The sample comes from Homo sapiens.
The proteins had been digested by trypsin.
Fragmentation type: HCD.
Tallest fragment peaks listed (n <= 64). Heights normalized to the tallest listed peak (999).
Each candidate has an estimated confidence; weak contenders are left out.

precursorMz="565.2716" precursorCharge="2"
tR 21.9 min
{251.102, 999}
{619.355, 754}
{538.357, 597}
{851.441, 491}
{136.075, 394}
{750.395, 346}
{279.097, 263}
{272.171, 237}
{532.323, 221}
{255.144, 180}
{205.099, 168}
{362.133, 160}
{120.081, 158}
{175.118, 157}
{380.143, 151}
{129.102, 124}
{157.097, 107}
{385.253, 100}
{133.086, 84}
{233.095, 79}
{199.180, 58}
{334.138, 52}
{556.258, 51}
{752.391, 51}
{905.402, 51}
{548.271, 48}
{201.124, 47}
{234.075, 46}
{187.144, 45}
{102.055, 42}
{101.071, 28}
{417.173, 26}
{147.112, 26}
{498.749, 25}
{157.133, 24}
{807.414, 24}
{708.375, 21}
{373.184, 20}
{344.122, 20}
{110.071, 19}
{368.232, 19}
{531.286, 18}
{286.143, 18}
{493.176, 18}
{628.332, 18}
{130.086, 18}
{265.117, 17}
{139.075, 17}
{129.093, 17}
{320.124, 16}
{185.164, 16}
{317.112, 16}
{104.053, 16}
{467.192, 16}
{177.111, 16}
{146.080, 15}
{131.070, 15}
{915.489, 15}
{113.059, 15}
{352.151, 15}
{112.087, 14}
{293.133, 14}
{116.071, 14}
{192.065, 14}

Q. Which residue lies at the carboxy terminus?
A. It is arginine (R).

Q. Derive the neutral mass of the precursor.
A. With 1.00728 as the proton mass, (m/z − 1.00728) × 2 = 1128.529 Da.

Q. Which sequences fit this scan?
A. N[Deamidated]YTMSFLPR (99%)

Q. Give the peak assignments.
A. imm. M (104.053), imm. R-NH3 (112.087), imm. F (120.081), imm. Y (136.075), y1 (175.118), internal TM-CO (205.099), internal TM (233.095), a2 (251.102), y2-NH3 (255.144), internal YT (265.117), y2 (272.171), b2 (279.097), internal TMS (320.124), a3 (352.151), b3-H2O (362.133), y3-NH3 (368.232), b3 (380.143), y3 (385.253), internal TMSF (467.192), b4-H2O (493.176), y8-H2O^2 (498.749), y4 (532.323), y5 (619.355), y6 (750.395), y7 (851.441)

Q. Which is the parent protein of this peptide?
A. Cytochrome P450 2A13 (CYP2A13, Q16696), residues 486 to 494; the same sequence is also encoded elsewhere (other genes: 2).